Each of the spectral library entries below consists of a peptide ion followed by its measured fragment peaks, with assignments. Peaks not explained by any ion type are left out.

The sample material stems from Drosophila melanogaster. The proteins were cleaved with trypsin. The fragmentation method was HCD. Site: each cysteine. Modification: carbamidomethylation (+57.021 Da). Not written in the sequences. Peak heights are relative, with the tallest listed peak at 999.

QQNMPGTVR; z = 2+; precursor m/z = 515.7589
101.072 65 a1
175.120 309 y1
239.115 131 b2-H2O
240.099 279 b2-NH3
257.126 59 b2
353.158 66 b3-H2O
354.142 501 b3-NH3
432.258 74 y4
506.756 188 parent-H2O 2+
512.286 58 y5-NH3
529.312 999 y5
660.353 93 y6
774.393 392 y7
Probability: 99%

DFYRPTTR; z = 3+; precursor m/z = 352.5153
112.088 67 Imm-R-NH3
120.082 784 Imm-F
136.076 465 Imm-Y
158.093 64 y1-NH3
175.120 211 y1
235.109 816 a2
237.638 79 y4 2+
245.093 55 b2-H2O
276.168 68 y2
315.689 183 y5 2+
320.173 113 internal YR
377.217 75 y3
397.221 999 y6 2+
470.756 95 y7 2+
474.269 472 y4
Probability: 99%

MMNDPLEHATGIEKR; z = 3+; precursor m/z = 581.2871
104.054 932 Imm-M
110.072 183 Imm-H
175.120 359 y1
183.150 152 internal PL-CO
211.145 116 internal PL
230.078 107 internal ND
235.094 947 a2
263.089 362 b2
303.215 449 y2
327.131 116 internal NDP
340.188 218 internal PLE
361.120 145 internal MND
432.259 81 y3
456.259 77 y8 2+
492.161 86 b4
602.364 198 y5
616.845 86 y11-H2O 2+
625.849 999 y11 2+
683.363 120 y12 2+
703.413 511 y6
731.873 112 y13-NH3 2+
740.384 333 y13 2+
774.450 555 y7
805.906 316 y14 2+
911.511 663 y8
1040.553 331 y9
1153.639 109 y10
1250.688 103 y11
Probability: 99%